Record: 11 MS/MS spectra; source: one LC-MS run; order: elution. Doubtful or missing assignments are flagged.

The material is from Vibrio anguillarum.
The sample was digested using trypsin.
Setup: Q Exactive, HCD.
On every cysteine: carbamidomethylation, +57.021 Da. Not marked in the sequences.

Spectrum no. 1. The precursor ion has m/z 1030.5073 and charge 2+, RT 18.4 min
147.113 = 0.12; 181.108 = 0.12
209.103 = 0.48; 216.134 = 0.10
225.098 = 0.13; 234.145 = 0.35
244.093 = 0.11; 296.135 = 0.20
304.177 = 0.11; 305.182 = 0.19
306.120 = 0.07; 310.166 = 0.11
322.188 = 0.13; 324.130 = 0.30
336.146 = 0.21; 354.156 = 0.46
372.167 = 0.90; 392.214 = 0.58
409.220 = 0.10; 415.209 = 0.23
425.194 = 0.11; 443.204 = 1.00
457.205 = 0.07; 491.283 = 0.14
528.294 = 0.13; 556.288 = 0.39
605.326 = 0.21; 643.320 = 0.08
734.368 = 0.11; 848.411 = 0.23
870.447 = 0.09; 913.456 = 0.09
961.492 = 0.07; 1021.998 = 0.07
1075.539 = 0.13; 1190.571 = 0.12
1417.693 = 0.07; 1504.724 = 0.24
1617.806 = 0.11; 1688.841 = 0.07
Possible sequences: {"FSHAISNLDNINENVSASK": 0.99}
Annotated peaks: y1 (147.113), y2 (234.145), y3 (305.182), y4 (392.214), y5 (491.283), y6 (605.326), y7 (734.368), y8 (848.411), y9 (961.492), y10 (1075.539), y11 (1190.571), y13 (1417.693), y14 (1504.724), y15 (1617.806), y16 (1688.841), y17++ (913.456), b3 (372.167), b4 (443.204), b5 (556.288), b6 (643.320), b8 (870.447), y2-H2O (216.134), b3-H2O (354.156), b4-H2O (425.194), a4 (415.209), a5 (528.294), prec-NH3++ (1021.998), internal-HA-CO (181.108), internal-HA (209.103), internal-SH (225.098), internal-NE (244.093), internal-SHA (296.135), internal-HAI (322.188), internal-SHAI (409.220), internal-NLDN (457.205)

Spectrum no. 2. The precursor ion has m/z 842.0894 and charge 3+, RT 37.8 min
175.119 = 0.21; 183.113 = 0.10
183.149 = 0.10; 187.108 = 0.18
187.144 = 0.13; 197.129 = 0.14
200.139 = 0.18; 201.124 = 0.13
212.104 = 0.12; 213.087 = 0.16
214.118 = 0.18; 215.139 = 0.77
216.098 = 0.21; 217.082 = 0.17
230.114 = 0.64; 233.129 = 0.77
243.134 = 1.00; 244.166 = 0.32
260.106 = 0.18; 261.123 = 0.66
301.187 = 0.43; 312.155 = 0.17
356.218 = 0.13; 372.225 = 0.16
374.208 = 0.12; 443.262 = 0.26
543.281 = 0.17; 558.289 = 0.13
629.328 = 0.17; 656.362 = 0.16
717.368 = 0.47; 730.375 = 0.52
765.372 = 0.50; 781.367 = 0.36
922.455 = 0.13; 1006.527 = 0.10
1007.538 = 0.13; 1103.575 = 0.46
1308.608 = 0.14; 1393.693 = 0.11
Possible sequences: {"AKEDVIEM[+15.9949]QGTVLDTLPNTMFR": 0.35, "AKEDVIEMQGTVLDTLPNTM[+15.9949]FR": 0.25}
The peaks do not settle the modification site.
Annotated peaks (best match): y1 (175.119), y6 (765.372), b2 (200.139), b5 (543.281), b6 (656.362), b2-NH3 (183.113), b3-NH3 (312.155), a3 (301.187)

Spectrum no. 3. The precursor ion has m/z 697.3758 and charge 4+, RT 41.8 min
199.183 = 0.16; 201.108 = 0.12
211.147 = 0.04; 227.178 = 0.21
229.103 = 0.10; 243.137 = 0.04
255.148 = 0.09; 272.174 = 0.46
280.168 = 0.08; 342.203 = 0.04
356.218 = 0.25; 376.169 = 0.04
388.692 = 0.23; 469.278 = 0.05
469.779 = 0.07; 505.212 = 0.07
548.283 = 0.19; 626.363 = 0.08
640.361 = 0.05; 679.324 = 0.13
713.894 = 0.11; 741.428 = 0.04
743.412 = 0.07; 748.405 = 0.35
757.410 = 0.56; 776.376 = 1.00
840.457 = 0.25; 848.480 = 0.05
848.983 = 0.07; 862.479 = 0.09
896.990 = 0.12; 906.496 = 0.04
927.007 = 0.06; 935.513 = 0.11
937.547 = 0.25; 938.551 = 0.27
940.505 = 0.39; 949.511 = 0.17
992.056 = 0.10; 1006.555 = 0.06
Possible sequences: {"LRENLVDSRPVFSPLSSLPMFEPR": 0.99}
Annotated peaks: y2 (272.174), y3++ (201.108), y4 (548.283), y5 (679.324), y6 (776.376), y6++ (388.692), b5 (626.363), b7 (840.457), b11++ (640.361), b12++ (713.894), b13++ (757.410), b15++ (862.479), b17++ (949.511), y2-NH3 (255.148), b13-H2O++ (748.405), b16-H2O++ (896.990), b17-H2O++ (940.505), internal-PMF (376.169), internal-PMFE (505.212)

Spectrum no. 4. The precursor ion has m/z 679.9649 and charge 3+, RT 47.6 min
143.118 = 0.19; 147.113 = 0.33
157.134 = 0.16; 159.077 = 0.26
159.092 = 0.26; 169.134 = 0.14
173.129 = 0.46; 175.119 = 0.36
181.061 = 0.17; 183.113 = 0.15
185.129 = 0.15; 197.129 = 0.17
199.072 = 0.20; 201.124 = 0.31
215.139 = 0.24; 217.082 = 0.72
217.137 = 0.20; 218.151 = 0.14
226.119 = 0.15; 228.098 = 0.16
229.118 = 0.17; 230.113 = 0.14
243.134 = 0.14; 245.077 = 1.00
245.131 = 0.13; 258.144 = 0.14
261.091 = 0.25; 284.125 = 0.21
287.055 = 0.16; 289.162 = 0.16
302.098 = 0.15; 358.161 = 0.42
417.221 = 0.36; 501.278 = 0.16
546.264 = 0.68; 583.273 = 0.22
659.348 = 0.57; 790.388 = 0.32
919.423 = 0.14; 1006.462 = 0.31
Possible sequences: {"DELMEADDISEMIEQNR": 0.99}
Annotated peaks: y1 (175.119), y2 (289.162), y3 (417.221), y4 (546.264), y5 (659.348), y6 (790.388), y7 (919.423), y8 (1006.462), b2 (245.077), b3 (358.161), a2 (217.082), internal-IS-CO (173.129), internal-IS-H2O (183.113), internal-IS (201.124), internal-EL-CO (215.139), internal-LM-CO (217.137), internal-DI (229.118), internal-EL (243.134), internal-LM (245.131), internal-ME (261.091), internal-ADD (302.098)

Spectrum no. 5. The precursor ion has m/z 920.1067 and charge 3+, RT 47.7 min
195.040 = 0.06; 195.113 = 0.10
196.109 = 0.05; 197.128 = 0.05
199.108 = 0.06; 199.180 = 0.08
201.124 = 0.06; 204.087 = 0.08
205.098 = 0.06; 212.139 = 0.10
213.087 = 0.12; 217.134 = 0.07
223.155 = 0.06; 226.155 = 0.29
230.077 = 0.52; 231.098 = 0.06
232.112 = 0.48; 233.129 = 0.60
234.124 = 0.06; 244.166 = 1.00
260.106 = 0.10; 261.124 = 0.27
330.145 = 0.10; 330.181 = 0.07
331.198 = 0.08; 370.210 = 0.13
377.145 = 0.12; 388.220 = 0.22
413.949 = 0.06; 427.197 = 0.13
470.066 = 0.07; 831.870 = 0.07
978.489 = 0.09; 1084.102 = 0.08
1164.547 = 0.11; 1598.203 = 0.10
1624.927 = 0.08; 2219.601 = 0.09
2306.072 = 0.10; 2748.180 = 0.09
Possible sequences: {"DNFLLHYNFPPYCVGETGFVGSPK": 0.90}
Annotated peaks: y2 (244.166), y3 (331.198), y4 (388.220), y10 (978.489), b2 (230.077), b3 (377.145), b9 (1164.547), y2-H2O (226.155), y4-H2O (370.210)

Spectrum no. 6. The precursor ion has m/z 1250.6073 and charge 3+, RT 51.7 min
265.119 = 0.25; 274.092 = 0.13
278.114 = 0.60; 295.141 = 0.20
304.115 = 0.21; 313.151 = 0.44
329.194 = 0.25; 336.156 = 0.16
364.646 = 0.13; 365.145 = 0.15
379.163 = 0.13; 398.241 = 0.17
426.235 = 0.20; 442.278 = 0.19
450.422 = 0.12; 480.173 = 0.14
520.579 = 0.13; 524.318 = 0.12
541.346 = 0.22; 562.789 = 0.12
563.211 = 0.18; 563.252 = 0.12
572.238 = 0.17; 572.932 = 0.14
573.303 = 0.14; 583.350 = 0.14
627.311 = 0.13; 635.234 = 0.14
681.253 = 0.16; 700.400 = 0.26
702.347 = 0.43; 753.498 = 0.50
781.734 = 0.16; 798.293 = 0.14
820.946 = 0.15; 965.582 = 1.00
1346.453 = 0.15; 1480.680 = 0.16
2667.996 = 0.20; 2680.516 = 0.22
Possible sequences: {"YNSDTYAPAGSLFEPDFETIYM[+15.9949]QKPDVIVIGPR": 0.90}
Annotated peaks: y3 (329.194), y4 (442.278), y5 (541.346), y7 (753.498), y9 (965.582), b2 (278.114), b3 (365.145), b4 (480.173), y5-NH3 (524.318), b5-H2O (563.211), b7-NH3 (798.293), internal-TY (265.119), internal-SDT (304.115), internal-PAGS (313.151), internal-TYA (336.156), internal-PAGSL (426.235), internal-PAGSLF (573.303)

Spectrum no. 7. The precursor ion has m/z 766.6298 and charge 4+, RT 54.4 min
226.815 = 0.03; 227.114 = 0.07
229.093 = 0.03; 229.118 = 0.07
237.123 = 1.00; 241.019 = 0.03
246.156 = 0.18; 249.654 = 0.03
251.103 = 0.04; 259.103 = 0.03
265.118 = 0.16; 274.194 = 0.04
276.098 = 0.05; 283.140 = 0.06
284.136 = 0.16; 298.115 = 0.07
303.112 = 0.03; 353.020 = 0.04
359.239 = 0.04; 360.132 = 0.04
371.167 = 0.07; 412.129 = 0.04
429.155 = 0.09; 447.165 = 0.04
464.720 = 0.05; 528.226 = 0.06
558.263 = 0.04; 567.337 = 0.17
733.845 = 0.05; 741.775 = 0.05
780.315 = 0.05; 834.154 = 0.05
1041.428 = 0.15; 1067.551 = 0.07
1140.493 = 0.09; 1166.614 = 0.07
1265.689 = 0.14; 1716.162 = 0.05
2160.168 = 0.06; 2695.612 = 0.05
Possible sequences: {"TYDADRDGFVISGGGGMVVVEELEHALAR": 0.90}
Annotated peaks: y2 (246.156), y3 (359.239), y5 (567.337), y9 (1067.551), y10 (1166.614), y11 (1265.689), b2 (265.118), b9 (1041.428), b10 (1140.493), a2 (237.123), internal-GGGG (229.093), internal-VE (229.118), internal-SGGG (259.103), internal-GGGM (303.112)

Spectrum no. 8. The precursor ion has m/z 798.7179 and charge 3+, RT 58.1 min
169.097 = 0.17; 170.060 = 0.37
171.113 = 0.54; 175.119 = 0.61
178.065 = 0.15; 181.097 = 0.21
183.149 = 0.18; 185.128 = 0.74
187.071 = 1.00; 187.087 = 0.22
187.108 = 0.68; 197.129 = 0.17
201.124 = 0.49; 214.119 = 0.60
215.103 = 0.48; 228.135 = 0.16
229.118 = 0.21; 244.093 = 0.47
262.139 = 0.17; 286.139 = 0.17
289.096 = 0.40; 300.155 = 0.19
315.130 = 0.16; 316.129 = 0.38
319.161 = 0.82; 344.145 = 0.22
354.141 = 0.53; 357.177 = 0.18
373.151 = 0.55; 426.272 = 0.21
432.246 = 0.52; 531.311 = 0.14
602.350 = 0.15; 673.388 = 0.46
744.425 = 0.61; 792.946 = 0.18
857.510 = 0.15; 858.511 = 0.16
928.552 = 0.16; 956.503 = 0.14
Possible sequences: {"GEWEGIDVEYCQALAAAVLGDK": 0.99}
Annotated peaks: y2 (262.139), y3 (319.161), y4 (432.246), y5 (531.311), y6 (602.350), y7 (673.388), y8 (744.425), y9 (857.510), y10 (928.552), b2 (187.071), b3 (373.151), internal-AAA (214.119), internal-GID (286.139), internal-EGI (300.155), internal-DVE (344.145), y9 isotope (858.511)

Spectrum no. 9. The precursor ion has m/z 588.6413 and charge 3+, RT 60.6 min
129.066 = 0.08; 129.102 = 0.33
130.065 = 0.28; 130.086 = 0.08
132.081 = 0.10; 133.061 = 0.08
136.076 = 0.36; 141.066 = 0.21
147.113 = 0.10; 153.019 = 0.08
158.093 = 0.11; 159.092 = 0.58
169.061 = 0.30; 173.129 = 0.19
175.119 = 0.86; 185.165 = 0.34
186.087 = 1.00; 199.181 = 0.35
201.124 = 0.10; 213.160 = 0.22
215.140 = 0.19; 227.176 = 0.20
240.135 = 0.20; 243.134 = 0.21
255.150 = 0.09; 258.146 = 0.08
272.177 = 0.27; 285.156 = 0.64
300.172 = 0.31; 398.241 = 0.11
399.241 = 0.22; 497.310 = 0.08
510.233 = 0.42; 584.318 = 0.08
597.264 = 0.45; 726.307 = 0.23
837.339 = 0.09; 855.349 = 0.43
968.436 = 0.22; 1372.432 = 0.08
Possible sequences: {"ANVLVWLIEESGYDR": 0.99}
Annotated peaks: y1 (175.119), y4 (510.233), y5 (597.264), y6 (726.307), y7 (855.349), y8 (968.436), b2 (186.087), b3 (285.156), b4 (398.241), b5 (497.310), y7-H2O (837.339), b2-NH3 (169.061), a2 (158.093), internal-VL-CO (185.165), internal-LI-CO (199.181), internal-VL (213.160), internal-IE-CO (215.140), internal-LI (227.176), internal-IE (243.134), internal-WL-CO (272.177), internal-WL (300.172), internal-LVW (399.241), imm. Y (136.076), imm. W (159.092)

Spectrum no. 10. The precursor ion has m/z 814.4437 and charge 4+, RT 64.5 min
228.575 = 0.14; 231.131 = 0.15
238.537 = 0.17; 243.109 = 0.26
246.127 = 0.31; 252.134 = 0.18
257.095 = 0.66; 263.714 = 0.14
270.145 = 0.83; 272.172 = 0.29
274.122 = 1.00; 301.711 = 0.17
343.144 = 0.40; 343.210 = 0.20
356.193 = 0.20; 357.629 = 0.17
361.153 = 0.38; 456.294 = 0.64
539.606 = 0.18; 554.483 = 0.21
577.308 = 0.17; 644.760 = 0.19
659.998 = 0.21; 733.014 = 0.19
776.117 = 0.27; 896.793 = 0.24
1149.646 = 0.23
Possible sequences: {"LCSLAQGVSGVSHELLNQIVTLINHDIAPR": 0.60}
Annotated peaks: y2 (272.172), y3 (343.210), y4 (456.294), y10 (1149.646), b2 (274.122), b3 (361.153), b3-H2O (343.144), a2 (246.127), internal-NQ (243.109), internal-LNQ (356.193)

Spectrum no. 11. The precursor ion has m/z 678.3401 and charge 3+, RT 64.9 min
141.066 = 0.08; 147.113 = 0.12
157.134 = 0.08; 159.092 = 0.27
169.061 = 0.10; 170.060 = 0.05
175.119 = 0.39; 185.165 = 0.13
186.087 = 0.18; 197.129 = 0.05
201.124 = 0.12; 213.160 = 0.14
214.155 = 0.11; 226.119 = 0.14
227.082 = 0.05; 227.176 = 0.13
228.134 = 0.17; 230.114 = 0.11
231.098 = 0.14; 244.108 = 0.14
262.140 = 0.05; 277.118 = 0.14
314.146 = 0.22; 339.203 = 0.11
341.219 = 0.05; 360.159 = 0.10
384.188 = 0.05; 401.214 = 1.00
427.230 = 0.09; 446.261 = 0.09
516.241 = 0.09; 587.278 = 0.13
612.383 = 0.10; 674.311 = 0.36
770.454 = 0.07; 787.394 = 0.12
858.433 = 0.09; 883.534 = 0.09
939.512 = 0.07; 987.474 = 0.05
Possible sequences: {"GQQIIMDLFEALSADPER": 0.99}
Annotated peaks: y1 (175.119), y3 (401.214), y4 (516.241), y5 (587.278), y6 (674.311), y7 (787.394), y8 (858.433), y9 (987.474), b2 (186.087), b3 (314.146), b4 (427.230), y3-NH3 (384.188), b2-NH3 (169.061), internal-LS (201.124), internal-II (227.176), internal-FE (277.118), internal-IMD (360.159)